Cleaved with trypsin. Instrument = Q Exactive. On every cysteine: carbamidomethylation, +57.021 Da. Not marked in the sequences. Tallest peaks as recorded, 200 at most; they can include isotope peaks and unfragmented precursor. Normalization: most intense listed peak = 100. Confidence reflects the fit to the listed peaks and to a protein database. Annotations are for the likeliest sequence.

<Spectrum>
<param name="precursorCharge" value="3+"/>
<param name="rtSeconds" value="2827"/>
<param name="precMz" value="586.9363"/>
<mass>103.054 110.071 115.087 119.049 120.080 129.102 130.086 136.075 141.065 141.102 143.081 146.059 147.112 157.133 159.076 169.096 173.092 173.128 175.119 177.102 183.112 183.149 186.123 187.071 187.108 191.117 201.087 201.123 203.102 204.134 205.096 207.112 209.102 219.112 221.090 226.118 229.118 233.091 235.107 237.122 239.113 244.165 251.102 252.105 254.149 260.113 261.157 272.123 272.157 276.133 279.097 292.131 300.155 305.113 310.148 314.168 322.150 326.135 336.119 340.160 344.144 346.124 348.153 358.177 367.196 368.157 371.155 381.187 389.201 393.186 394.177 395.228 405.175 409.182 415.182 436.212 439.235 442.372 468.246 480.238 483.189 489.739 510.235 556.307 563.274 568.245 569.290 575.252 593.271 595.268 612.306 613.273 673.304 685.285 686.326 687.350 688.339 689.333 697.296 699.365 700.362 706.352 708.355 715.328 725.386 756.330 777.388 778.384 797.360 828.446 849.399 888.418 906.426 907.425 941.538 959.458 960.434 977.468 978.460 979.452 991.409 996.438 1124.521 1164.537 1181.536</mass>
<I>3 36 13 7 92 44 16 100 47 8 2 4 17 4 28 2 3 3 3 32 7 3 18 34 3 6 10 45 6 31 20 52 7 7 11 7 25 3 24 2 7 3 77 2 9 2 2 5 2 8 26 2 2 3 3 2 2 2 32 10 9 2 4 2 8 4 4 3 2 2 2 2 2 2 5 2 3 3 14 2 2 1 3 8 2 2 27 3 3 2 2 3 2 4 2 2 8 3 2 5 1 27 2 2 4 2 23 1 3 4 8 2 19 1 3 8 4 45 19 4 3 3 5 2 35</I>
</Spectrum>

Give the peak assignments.
147.112 y1 +K, 204.134 y2 +G, 367.196 y3 +Y, 468.246 y4 +T, 569.290 y5 +T, 706.352 y6 +H, 777.388 y7 +A, 389.201 y7²⁺, 906.426 y8 +E, 977.468 y9 +A, 1124.521 y10 +F, 187.071 b2 +AD, 300.155 b3 +I, 415.182 b4 +D, 129.102 y1-H2O, 130.086 y1-NH3, 186.123 y2-H2O, 187.108 y2-NH3, 688.339 y6-H2O, 888.418 y8-H2O, 959.458 y9-H2O, 960.434 y9-NH3, 1164.537 y11-NH3, 159.076 a2, 272.157 a3, 173.092 int(AE-CO), 177.102 int(GF-CO), 191.117 int(FA-CO), 201.087 int(AE), 201.123 int(DI-CO), 203.102 int(TT), 205.096 int(GF), 209.102 int(AH), 219.112 int(FA), 221.090 int(YG), 229.118 int(DI), 239.113 int(HT), 251.102 int(DY-CO), 272.123 int(AEA), 276.133 int(GFA), 279.097 int(DY), 310.148 int(AHT), 322.150 int(HTT-H2O), 336.119 int(DYG), 340.160 int(HTT), 344.144 int(DID), 348.153 int(FAE), 368.157 int(YGF), 405.175 int(GFAE), 409.182 int(AEAH), 483.189 int(DYGF), 110.071 imm H, 120.080 imm F, 136.075 imm Y, 252.105 int(DY-CO) 13C, 907.425 y8 13C

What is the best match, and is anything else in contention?
ADIDYGFAEAHTTYGK 0.99

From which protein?
Small ribosomal subunit protein uS3 (rpsC, A0A0B7H212, Treponema phagedenis), residues 182 to 197; it is shared, with other genes numbering 1.

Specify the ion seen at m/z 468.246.
m/z 468.246 is y4: the last 4 residues (TYGK), charge 1+.

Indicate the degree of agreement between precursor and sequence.
-1.5 ppm, based on a calculated m/z of 586.9372.

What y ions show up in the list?
y1, y2, y3, y4, y5, y6, y7, y8, y9 and y10.